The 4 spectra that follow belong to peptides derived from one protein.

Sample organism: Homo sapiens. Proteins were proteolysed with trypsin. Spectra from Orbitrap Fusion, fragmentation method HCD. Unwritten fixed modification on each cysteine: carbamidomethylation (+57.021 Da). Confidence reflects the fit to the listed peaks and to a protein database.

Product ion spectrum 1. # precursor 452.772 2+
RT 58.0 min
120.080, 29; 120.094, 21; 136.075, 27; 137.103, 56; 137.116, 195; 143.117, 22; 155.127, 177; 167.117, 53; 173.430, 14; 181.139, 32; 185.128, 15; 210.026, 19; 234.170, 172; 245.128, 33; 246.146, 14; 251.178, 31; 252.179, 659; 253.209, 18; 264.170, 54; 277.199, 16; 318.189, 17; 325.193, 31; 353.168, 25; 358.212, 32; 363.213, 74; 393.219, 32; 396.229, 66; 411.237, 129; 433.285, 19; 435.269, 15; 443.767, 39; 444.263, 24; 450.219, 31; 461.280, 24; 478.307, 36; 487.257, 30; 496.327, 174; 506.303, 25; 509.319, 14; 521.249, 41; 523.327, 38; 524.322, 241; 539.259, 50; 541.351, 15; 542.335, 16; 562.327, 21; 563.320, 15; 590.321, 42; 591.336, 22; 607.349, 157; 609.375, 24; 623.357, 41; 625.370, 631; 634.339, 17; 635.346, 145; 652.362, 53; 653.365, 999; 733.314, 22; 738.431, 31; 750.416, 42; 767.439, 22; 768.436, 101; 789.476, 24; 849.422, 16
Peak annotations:
y1 +K[Label:13C(6)15N(2)]: 155.127
y2 +P: 252.179
y6: 738.431
b2 +R[Label:13C(6)15N(4)]P: 264.170
b3 +F: 411.237
b4 +L: 524.322
b5 +E: 653.365
b6 +P: 750.416
y1-H2O: 137.116
y2-H2O: 234.170
y3-H2O: 363.213
y5-H2O: 623.357
a4: 496.327
a5: 625.370
precursor-H2O++: 443.767
precursor-NH3++: 444.263
int. PF: 245.128
int. PFL: 358.212
int. PFLE: 487.257
imm F: 120.080
Peptide: R[Label:13C(6)15N(4)]PFLEPK[Label:13C(6)15N(2)] (prob. 99%)

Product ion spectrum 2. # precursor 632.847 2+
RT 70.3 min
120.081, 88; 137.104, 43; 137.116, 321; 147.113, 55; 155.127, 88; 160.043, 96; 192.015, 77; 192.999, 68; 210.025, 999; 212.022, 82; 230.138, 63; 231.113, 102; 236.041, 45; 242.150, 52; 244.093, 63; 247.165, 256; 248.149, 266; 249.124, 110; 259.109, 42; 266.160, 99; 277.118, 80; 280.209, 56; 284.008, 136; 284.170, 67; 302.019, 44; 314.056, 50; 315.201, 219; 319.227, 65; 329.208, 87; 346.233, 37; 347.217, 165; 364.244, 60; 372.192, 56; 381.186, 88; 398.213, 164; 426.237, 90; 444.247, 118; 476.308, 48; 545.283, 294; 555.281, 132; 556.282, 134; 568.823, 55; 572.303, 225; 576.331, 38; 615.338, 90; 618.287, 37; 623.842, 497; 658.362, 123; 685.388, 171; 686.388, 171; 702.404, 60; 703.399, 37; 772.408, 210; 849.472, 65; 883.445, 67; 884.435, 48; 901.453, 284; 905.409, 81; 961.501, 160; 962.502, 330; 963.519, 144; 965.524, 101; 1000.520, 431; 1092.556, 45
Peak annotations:
y1 +K[Label:13C(6)15N(2)]: 155.127
y2 +E: 284.170
y3 +N: 398.213
y4 +F: 545.283
y5 +L: 658.362
y6 +N: 772.408
y7 +E: 901.453
y8 +V: 1000.520
y9++ +K[Label:13C(6)15N(2)]: 568.823
b3 +QK[Label:13C(6)15N(2)]V: 364.244
y1-H2O: 137.116
y2-H2O: 266.160
y3-NH3: 381.186
y7-H2O: 883.445
b2-H2O: 247.165
b2-NH3: 248.149
b3-H2O: 346.233
b3-NH3: 347.217
b6-H2O: 702.404
b7-H2O: 849.472
b8-H2O: 963.519
b9-H2O: 1092.556
precursor-H2O++: 623.842
int. EN: 244.093
imm F: 120.081
Peptide: QK[Label:13C(6)15N(2)]VENLFNEK[Label:13C(6)15N(2)] (prob. 99%)

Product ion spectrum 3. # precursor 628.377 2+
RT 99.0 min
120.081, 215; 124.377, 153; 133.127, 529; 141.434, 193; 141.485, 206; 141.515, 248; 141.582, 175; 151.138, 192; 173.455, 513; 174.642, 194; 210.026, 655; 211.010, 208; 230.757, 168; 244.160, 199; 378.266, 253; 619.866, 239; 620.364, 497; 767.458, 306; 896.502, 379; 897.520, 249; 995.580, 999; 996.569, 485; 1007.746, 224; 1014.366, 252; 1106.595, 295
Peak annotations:
y1 +K[Label:2H(4)]: 151.138
y3 +NL: 378.266
y6 +EIF: 767.458
y7 +E: 896.502
y8 +V: 995.580
y1-H2O: 133.127
y9-NH3: 1106.595
b2-NH3: 244.160
precursor-NH3++: 619.866
imm F: 120.081
Peptide: K[Label:2H(4)]QVEEIFNLK[Label:2H(4)] (prob. 99%)

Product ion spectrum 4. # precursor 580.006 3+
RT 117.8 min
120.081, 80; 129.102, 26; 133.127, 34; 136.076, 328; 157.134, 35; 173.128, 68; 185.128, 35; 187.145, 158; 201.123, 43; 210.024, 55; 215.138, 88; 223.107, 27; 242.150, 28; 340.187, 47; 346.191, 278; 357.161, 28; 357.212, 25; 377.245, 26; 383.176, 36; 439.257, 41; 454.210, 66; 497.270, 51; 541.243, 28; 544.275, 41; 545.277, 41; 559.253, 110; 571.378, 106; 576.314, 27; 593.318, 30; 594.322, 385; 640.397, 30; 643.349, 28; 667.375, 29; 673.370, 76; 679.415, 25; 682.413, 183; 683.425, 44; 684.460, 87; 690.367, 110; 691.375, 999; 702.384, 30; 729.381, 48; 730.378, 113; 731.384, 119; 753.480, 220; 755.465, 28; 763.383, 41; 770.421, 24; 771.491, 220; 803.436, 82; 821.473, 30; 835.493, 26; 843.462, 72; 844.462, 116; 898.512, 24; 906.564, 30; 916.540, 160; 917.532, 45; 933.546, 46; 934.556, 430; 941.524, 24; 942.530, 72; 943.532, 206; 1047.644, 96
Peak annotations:
y5: 497.270
y6 +P: 594.322
y7 +P: 691.375
y7++: 346.191
b5: 571.378
b6 +I: 684.460
b7 +S: 771.491
b8 +Y: 934.556
b9 +L: 1047.644
y1-H2O: 133.127
y6-H2O: 576.314
y7-H2O: 673.370
b7-H2O: 753.480
b7-H2O++: 377.245
b8-H2O: 916.540
b8-NH3: 917.532
a8: 906.564
int. IS-CO: 173.128
int. IS: 201.123
int. PEL: 340.187
int. PGMA: 357.161
int. PPGM: 383.176
int. PELV: 439.257
int. PPGMA: 454.210
int. PPGMAS: 541.243
imm Y: 136.076
Peptide: K[Label:2H(4)]PELVISYLPPGMASK[Label:2H(4)] (prob. 99%)

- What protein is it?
  General transcription factor II-I (GTF2I, P78347).

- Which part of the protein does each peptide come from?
  RPFLEPK (186-192), KQVEEIFNLK (573-582), KPELVISYLPPGMASK (645-660), QKVENLFNEK (735-744).

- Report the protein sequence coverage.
  Of 998 residues, they cover 43 (4%).